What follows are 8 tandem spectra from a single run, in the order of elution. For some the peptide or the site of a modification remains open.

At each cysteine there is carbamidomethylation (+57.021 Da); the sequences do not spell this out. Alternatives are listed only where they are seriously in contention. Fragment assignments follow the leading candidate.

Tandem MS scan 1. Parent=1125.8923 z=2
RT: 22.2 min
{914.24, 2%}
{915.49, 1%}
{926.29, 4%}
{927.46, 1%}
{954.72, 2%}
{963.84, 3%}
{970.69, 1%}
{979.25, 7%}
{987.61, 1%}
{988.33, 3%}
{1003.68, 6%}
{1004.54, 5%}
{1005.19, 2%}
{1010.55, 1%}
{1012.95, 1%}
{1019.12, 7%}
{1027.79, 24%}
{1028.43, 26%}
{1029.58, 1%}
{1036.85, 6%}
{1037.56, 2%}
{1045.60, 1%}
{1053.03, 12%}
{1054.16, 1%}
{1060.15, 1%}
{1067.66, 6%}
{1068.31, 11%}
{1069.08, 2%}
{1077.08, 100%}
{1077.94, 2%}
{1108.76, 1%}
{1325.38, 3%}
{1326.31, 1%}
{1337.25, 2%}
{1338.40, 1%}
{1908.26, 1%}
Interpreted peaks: y7 (914.24); y10 (1325.38); b8 (926.29); b11 (1337.25); b17++ (1053.03); precursor-H3PO4++ (1077.08); b8 isotope (927.46); y10 isotope (1326.31); b11 isotope (1338.40)
Top candidate: SGKNS[Phospho]QEDS[Phospho]EDS[Phospho]EEKDVK, 30%; or S[Phospho]GKNSQEDS[Phospho]EDS[Phospho]EEKDVK, 30%
The peaks do not settle the modification site.

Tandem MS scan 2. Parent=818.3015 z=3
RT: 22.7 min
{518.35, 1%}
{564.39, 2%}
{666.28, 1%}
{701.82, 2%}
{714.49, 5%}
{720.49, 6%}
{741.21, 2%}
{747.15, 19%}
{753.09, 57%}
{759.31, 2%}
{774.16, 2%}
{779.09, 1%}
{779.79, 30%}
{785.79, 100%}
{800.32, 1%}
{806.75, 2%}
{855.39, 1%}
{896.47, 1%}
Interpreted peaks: precursor-H3PO4+++ (785.79)
Top candidate: LRTDNAS[Phospho]DAS[Phospho]ESS[Phospho]DAESSSKR, 15%; or LRTDNAS[Phospho]DAS[Phospho]ES[Phospho]SDAESSSKR, 10%; or LRT[Phospho]DNASDAS[Phospho]ESS[Phospho]DAESSSKR, 10%; or LRT[Phospho]DNASDAS[Phospho]ES[Phospho]SDAESSSKR, 5%
The peaks do not settle the modification site.

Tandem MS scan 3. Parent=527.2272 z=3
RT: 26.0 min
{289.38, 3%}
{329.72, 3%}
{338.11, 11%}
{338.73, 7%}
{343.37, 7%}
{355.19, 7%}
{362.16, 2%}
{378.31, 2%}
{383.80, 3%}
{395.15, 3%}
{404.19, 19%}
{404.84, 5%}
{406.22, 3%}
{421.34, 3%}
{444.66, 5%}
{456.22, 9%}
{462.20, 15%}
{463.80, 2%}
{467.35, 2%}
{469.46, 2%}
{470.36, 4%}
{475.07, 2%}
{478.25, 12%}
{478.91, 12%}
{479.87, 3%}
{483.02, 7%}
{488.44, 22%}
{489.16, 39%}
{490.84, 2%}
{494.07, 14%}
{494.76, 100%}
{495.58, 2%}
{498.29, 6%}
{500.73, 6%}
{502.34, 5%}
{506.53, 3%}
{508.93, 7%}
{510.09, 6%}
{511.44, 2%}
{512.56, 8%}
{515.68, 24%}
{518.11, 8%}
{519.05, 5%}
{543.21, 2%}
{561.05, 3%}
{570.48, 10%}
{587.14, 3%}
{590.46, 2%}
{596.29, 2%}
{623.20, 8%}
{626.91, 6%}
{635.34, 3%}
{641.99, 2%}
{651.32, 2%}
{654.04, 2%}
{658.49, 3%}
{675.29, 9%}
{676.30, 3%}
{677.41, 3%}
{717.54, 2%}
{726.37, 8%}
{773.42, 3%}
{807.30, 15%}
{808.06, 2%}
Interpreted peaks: y5 (623.20); y7 (807.30); y7++ (404.19); b4-NH3 (478.25); b6-H3PO4 (675.29); b6-H3PO4++ (338.11); b10-H3PO4++ (570.48); b6-H3PO4 isotope (676.30)
Top candidate: KAKS[Phospho]PT[Phospho]PSLS[Phospho]PAR, 90%
Elemental formula: C58H105N18O27P3
Error: -0.7 ppm
Protein's organism: Mus musculus
Order not shown by the fragments: K1-T6, P7-S8, L9-R13

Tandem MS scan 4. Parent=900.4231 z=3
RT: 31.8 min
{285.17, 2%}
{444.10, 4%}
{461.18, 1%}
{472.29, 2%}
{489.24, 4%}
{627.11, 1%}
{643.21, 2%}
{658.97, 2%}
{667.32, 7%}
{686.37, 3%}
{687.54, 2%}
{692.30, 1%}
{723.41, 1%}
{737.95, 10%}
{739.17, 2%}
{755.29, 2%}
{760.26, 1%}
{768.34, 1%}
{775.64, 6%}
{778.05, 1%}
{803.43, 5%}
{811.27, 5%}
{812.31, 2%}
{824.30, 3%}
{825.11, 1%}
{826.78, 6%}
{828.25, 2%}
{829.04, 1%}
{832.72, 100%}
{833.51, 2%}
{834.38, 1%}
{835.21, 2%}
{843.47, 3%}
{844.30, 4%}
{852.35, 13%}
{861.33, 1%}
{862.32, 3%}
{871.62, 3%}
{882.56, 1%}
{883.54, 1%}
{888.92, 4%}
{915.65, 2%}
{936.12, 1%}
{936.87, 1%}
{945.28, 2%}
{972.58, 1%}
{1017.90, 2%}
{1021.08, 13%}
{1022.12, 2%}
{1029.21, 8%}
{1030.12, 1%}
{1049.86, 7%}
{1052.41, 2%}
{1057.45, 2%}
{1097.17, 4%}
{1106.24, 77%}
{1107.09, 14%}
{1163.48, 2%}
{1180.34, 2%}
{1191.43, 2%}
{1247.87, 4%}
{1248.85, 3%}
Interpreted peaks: y7 (667.32); y9 (811.27); y12 (1052.41); y23++ (1021.08); y25++ (1106.24); y25+++ (737.95); y28+++ (832.72); b5 (489.24); b18++ (824.30); y25-H2O++ (1097.17); b9-NH3 (852.35); y9 isotope (812.31)
Top candidate: GFP[Oxidation]GNP[Oxidation]GPP[Oxidation]GSP[Oxidation]GAAGHQGAIGSP[Oxidation]GPAGPR, 55%; or GFP[Oxidation]GNPGP[Oxidation]P[Oxidation]GSP[Oxidation]GAAGHQGAIGSP[Oxidation]GPAGPR, 10%
The peaks do not settle the modification site.

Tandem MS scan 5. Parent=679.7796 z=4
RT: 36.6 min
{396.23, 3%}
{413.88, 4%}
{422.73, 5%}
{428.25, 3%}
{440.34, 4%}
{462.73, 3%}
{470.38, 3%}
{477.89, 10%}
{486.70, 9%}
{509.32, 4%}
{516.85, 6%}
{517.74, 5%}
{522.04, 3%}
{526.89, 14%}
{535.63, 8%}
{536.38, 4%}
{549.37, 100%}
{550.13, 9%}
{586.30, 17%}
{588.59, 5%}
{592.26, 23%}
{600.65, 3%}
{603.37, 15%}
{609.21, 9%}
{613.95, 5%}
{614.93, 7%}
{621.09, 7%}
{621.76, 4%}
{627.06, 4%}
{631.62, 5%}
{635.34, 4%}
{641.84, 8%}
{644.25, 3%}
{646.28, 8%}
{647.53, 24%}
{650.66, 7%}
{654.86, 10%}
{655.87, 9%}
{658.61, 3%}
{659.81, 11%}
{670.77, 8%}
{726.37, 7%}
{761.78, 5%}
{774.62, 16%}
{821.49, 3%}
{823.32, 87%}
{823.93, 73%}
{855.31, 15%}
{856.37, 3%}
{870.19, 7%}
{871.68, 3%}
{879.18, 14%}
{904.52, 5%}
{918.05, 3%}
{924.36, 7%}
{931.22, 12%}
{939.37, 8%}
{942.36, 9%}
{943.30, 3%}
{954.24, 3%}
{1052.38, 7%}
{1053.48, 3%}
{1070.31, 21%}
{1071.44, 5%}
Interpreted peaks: y14++ (823.32); y14+++ (549.37); y15+++ (592.26); y16++ (931.22); b5 (627.06); b7 (855.31); b8 (942.36); b9 (1070.31); b6-H3PO4 (644.25); b8-H2O (924.36); b8-H3PO4++ (422.73); b9-H2O (1052.38); b9-H3PO4++ (486.70); b5-H2O or y10++ (609.21); b15++ or y15-NH3++ (879.18); b7 isotope (856.37); b8 isotope (943.30)
Top candidate: S[Phospho]RSESDLSQPESDEEGY[Phospho]ALSGRR with an M+1 precursor, 20%; or S[Phospho]RSESDLSQPES[Phospho]DEEGYALSGRR with an M+1 precursor, 15%; or S[Phospho]RSESDLSQPESDEEGYALS[Phospho]GRR with an M+1 precursor, 10%; or SRS[Phospho]ESDLSQPESDEEGY[Phospho]ALSGRR with an M+1 precursor, 10%
The peaks do not settle the modification site.

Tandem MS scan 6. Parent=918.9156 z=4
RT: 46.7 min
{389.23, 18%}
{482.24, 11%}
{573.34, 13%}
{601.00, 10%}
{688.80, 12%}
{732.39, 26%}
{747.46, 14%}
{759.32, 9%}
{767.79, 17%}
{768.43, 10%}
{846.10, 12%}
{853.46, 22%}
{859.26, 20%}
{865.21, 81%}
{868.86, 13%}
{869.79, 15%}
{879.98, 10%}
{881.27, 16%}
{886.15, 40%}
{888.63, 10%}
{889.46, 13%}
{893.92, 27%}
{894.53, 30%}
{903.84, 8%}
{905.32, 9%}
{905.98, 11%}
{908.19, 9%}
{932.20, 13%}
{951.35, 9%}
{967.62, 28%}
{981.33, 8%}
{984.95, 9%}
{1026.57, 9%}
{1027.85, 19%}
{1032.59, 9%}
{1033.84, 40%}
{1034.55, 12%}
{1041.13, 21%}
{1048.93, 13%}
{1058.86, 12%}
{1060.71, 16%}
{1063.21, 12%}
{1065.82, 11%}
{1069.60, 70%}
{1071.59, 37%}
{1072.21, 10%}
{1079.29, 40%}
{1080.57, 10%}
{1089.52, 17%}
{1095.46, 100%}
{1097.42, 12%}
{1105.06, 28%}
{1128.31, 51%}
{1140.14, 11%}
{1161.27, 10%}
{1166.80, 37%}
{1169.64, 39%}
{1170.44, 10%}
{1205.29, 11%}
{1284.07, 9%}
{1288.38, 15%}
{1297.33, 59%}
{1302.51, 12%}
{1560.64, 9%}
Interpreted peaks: y3 (389.23); y5 (573.34); y15++ (846.10); y18++ (967.62); y19++ (1041.13); y20++ (1069.60); y21++ (1105.06); y22++ (1169.64); y23++ (1205.29); y25++ (1297.33); y25+++ (865.21); b10 (1079.29); b15++ (767.79); b17++ (869.79); b18++ (905.32); b21++ (1048.93); b31+++ (1071.59); b32+++ (1095.46); b34+++ (1166.80); y20-H2O++ (1060.71); b10-H3PO4 (981.33); b16-H3PO4++ (747.46); b23-H2O++ (1140.14); b30+++ or y9 (1033.84); b33+++ or b24-H3PO4++ (1128.31); precursor-H3PO4++++ (894.53)
Top candidate: GPGERSS[Phospho]QEAPSAEAGFATADLSGRETETELAVDR with an M+1 precursor, 50%; or GPGERS[Phospho]SQEAPSAEAGFATADLSGRETETELAVDR with an M+1 precursor, 45%
The peaks do not settle the modification site.
Protein's organism: Mus musculus

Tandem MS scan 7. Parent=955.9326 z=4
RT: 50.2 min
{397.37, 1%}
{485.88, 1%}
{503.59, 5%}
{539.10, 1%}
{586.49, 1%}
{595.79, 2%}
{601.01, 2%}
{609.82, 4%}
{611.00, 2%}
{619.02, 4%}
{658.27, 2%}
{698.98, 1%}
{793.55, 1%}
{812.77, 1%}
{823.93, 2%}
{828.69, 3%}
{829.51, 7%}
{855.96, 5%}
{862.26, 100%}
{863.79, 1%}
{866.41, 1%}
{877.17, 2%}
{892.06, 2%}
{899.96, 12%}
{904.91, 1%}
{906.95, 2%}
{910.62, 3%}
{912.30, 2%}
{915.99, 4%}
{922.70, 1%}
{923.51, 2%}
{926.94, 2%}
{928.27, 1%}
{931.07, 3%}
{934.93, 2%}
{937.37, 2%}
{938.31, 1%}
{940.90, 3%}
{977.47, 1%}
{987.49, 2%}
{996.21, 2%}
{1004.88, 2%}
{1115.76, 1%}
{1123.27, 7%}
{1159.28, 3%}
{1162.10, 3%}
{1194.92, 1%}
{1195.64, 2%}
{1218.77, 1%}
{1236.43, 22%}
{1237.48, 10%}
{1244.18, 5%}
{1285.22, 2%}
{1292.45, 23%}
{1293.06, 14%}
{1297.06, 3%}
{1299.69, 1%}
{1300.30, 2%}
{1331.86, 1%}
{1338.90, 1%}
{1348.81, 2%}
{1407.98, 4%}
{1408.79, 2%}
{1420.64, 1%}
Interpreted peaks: y23++ (1292.45); y23+++ (862.26); y24+++ (899.96); b11 (1236.43); b11++ (619.02); b17++ (915.99); y8-H2O (987.49); b11 isotope (1237.48)
Top candidate: GTSVMVTHYFLPPDDAVQSDDDS[Phospho]GTVPDYNQLKK with an M+1 precursor, 35%; or GTSVMVTHYFLPPDDAVQS[Phospho]DDDSGTVPDYNQLKK with an M+1 precursor, 35%; or GTSVMVTHYFLPPDDAVQSDDDSGT[Phospho]VPDYNQLKK with an M+1 precursor, 15%
The peaks do not settle the modification site.
Protein's organism: Mus musculus

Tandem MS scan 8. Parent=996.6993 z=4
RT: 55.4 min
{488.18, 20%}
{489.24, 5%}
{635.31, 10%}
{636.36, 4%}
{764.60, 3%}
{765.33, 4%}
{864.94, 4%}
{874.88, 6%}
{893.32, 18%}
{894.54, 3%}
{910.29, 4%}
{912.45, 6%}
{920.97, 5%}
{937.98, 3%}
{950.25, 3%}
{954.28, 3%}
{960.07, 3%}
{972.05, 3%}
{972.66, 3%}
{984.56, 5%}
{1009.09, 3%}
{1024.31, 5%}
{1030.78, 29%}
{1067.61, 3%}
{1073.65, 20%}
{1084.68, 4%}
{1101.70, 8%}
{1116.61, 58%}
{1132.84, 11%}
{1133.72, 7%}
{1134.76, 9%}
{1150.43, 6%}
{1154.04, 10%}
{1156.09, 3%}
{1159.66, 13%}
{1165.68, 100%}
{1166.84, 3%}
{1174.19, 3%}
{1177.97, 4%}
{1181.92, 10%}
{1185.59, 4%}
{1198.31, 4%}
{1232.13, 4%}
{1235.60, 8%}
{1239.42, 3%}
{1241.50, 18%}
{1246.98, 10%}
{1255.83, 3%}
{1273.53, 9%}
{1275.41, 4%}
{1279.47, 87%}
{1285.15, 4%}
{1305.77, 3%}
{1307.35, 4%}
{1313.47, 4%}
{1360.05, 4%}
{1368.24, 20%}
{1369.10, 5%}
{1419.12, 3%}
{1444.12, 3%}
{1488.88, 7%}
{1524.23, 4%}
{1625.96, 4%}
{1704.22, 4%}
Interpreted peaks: y4 (488.18); y5 (635.31); y7 (893.32); y9 (1134.76); b17++ (1009.09); b20++ (1181.92); b23++ (1368.24); b26+++ (1030.78); b29+++ (1165.68); b31+++ (1241.50); b32+++ (1279.47); b18-H3PO4++ (1024.31); b29-H2O+++ (1159.66); b31-H2O+++ (1235.60); b18++ or b27+++ (1073.65); b28+++ or b19++ (1116.61); b20-H3PO4++ or b29-H3PO4+++ (1132.84); b32-H2O+++ or b32-NH3+++ (1273.53); y4 isotope (489.24); y5 isotope (636.36)
Top candidate: NASTSFQELEDKKELS[Phospho]EESEDEELQLEEFPMLK with an M+2 precursor, 40%; or NASTS[Phospho]FQELEDKKELSEESEDEELQLEEFPMLK with an M+2 precursor, 25%; or NAS[Phospho]TSFQELEDKKELSEESEDEELQLEEFPMLK with an M+2 precursor, 20%; or NAST[Phospho]SFQELEDKKELSEESEDEELQLEEFPMLK with an M+2 precursor, 10%
The peaks do not settle the modification site.
Protein's organism: Mus musculus

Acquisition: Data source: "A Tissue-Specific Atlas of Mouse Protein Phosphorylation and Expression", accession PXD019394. The sample was prepared from Mus musculus. The protease used was trypsin. Instrument: LTQ Orbitrap; fragmentation: CID. Expect fragment mass errors of up to 0.5 m/z.